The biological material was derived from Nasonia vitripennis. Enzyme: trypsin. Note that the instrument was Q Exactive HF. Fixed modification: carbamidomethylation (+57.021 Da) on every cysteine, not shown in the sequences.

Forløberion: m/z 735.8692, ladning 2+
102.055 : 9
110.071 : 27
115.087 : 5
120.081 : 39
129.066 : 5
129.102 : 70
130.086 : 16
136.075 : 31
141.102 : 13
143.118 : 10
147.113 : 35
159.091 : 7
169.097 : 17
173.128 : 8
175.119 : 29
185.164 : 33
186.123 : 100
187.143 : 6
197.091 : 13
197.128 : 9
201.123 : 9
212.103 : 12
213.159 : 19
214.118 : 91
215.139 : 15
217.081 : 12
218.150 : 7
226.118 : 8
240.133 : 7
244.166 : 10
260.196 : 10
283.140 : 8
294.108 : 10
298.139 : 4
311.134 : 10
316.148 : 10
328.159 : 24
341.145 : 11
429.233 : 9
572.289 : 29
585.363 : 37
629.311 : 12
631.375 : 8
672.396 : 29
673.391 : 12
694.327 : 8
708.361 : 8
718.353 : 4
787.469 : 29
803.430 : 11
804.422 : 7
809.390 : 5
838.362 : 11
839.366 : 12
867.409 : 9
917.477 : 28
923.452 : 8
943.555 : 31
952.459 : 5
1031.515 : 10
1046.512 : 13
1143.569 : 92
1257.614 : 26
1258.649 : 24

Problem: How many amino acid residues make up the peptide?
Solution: A total of 13 residues.

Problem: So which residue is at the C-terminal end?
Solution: Lysine, K.

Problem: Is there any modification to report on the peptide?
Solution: No modification to report.

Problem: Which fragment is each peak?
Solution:
102.055	imm. E
129.102	y1-H2O
130.086	y1-NH3
147.113	y1
186.123	a2
197.091	b2-NH3
212.103	internal-NP
214.118	b2
260.196	y2
311.134	b3-NH3
328.159	b3
341.145	internal-NPE
572.289	y10++
585.363	y5
629.311	y11++
672.396	y6
803.430	y7
917.477	y8
1046.512	y9
1143.569	y10
1257.614	y11

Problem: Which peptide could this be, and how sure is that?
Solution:
* NVNPENMSPDLLK	99%

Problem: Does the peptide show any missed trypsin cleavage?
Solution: The peptide contains none.

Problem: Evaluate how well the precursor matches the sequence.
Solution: A theoretical m/z of 735.8665 puts the error at +3.7 ppm.

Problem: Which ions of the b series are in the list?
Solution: b2 and b3.